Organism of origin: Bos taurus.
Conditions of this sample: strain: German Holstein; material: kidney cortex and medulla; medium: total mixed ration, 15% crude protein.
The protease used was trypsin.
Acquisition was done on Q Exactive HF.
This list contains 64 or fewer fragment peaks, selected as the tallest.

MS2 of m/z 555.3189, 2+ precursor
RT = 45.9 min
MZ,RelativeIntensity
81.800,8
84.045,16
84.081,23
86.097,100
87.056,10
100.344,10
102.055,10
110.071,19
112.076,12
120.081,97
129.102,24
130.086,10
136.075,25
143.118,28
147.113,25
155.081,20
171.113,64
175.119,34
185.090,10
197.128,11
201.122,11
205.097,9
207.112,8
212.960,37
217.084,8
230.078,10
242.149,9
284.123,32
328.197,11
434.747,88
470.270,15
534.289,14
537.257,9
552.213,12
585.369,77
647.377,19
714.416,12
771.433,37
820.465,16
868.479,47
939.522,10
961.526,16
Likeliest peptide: GLAPGQ(deam)PVTLR
Posterior probability: 99%
Elemental formula: C49H84N14O15 | Calculated mass: 1108.6241 Da | Explained intensity: 56% | Bond coverage: 6 of 10 | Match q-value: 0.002 | Stretches of unproven order: G1-L2, P7-L10
Labelled peaks: 175.119 -> y1, 585.369 -> y5, 714.416 -> y6, 771.433 -> y7, 868.479 -> y8, 434.747 -> y8++, 939.522 -> y9, 470.270 -> y9++, 171.113 -> b2, 242.149 -> b3, 143.118 -> a2, 155.081 -> internal-PG, 197.128 -> internal-PV, 201.122 -> internal-VT, 284.123 -> internal-PGQ(deam), 86.097 -> imm(L/I)